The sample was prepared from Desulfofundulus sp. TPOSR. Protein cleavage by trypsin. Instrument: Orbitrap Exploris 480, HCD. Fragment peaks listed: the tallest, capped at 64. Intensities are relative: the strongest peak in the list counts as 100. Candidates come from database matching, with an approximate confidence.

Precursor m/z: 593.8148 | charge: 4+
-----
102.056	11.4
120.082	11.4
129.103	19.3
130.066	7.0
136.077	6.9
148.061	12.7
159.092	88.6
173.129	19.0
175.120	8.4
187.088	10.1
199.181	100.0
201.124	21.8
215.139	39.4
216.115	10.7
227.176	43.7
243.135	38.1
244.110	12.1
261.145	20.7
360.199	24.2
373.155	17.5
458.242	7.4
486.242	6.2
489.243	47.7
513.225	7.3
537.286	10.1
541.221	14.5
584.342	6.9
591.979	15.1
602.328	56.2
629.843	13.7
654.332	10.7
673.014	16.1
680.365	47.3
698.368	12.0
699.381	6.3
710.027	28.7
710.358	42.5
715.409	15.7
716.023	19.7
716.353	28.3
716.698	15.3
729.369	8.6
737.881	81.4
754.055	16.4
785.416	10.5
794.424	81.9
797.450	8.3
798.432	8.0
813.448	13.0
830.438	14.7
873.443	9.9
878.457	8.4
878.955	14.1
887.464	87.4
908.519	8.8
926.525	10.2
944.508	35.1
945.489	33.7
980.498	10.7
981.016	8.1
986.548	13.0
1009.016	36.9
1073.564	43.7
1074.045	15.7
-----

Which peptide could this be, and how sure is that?
ILEGWWLDTGKKDDILEANR - 99%

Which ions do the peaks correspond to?
imm. E 102.056 | imm. W 159.092 | y1+ 175.120 | a2+ 199.181 | LE-CO internal 215.139 | GW-CO internal 216.115 | b2+ 227.176 | LE internal 243.135 | GW internal 244.110 | y3+ 360.199 | EGW internal 373.155 | y4+ 489.243 | y9++ 537.286 | y15+++ 591.979 | y5+ 602.328 | y11++ 629.843 | y17+++ 673.014 | y12++ 680.365 | y6+ 715.409 | y18+++ 716.023 | y18+++ isotope 716.353 | y13-NH3++ 729.369 | y13++ 737.881 | y14-H2O++ 785.416 | y14++ 794.424 | y7+ 830.438 | y15-H2O++ 878.457 | y15-NH3++ 878.955 | y15++ 887.464 | y16++ 980.498 | y17++ 1009.016 | y9+ 1073.564